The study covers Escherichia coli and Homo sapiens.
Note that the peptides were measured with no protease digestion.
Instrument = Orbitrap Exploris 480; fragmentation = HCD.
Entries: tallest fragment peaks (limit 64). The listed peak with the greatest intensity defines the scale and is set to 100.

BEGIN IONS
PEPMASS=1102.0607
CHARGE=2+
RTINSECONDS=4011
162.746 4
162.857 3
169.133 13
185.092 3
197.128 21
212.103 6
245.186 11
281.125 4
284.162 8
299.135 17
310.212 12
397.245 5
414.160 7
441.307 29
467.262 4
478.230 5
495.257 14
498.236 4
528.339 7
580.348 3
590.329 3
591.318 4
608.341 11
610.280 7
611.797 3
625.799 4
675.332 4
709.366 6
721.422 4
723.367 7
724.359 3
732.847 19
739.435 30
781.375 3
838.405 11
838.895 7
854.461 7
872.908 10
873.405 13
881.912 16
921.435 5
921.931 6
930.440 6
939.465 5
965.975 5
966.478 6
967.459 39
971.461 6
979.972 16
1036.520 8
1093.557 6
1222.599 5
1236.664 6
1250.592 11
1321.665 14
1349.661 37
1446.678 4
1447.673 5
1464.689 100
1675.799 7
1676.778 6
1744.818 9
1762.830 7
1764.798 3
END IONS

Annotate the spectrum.
169.133	int PV-CO
185.092	int SP
197.128	int PV
212.103	int PN
245.186	y2
281.125	int PNS-H2O
284.162	int SPV
299.135	int PNS
310.212	int PVL
397.245	int SPVL
414.160	int DPNS
441.307	y4
495.257	int PNSPV
498.236	int PWVD
528.339	y5
608.341	int PNSPVL
625.799	b11²⁺
675.332	b12²⁺
721.422	y7-H2O
732.847	b13²⁺
739.435	y7
781.375	b14²⁺
854.461	y8
872.908	b16-H2O²⁺
873.405	b16-NH3²⁺
881.912	b16²⁺
921.435	b17-H2O²⁺
921.931	b17-NH3²⁺
930.440	b17²⁺
939.465	a9
966.478	y17²⁺
967.459	b9
971.461	b18-NH3²⁺
979.972	b18²⁺
1036.520	b19²⁺
1093.557	prec-NH3²⁺
1222.599	a11
1236.664	y11
1250.592	b11
1321.665	a12
1349.661	b12
1446.678	b13-H2O
1447.673	b13-NH3
1464.689	b13
1744.818	b16-H2O
1762.830	b16

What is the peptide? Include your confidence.
SALGSHREEPWVDPNSPVLL
ID confidence: confident, 99%
Close rivals: none close